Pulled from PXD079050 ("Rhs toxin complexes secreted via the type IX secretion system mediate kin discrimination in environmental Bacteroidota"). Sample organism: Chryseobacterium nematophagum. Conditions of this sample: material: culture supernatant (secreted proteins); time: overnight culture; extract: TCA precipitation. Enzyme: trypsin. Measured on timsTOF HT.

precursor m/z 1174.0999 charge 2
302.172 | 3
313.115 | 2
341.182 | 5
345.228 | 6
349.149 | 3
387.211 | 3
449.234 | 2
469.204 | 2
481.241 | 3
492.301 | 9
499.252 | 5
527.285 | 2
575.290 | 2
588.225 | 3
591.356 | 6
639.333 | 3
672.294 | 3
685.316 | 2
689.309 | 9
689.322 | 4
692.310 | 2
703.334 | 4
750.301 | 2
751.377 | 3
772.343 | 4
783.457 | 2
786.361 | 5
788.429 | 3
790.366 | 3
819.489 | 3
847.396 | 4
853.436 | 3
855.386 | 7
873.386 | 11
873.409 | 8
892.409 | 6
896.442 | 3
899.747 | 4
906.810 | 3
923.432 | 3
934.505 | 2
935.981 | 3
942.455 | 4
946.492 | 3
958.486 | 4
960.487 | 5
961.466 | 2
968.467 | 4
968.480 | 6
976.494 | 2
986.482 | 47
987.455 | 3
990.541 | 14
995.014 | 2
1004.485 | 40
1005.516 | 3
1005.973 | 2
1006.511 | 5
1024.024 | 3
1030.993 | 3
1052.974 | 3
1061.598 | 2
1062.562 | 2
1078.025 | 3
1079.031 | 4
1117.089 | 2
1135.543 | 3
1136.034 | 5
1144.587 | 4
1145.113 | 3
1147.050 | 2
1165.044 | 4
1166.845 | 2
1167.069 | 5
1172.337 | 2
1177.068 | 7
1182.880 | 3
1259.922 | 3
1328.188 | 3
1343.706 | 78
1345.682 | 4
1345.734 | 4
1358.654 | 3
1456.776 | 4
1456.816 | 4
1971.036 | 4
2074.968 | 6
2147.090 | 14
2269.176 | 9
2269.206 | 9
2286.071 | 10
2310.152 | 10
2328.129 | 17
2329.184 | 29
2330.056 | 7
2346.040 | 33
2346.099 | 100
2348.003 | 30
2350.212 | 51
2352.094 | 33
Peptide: SLTGSAGDTTIPNAAGNLDVFVAR (confidence 0.90)
Calculated monoisotopic mass: 2346.1816 Da; Share of listed intensity explained: 31%; Bonds covered: 11 of 23; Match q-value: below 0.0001; Species: Chryseobacterium nematophagum; Observed mass: 2346.185 Da; Order not fixed by the main ion series: S1-L2, S5-D8, P12-A15, G16-D19, V22-R24
Marked peaks:
1343.71	y13
986.48	b11-H2O
1004.49	b11
990.54	y9
2147.09	y22
873.39	b10-H2O
689.31	b8
492.30	y4
591.36	y5
345.23	y3
341.18	b4-H2O
499.25	b6-H2O
1456.78	y14
772.34	b9-H2O
790.37	b9
302.17	b3
995.01	y20++
976.49	a11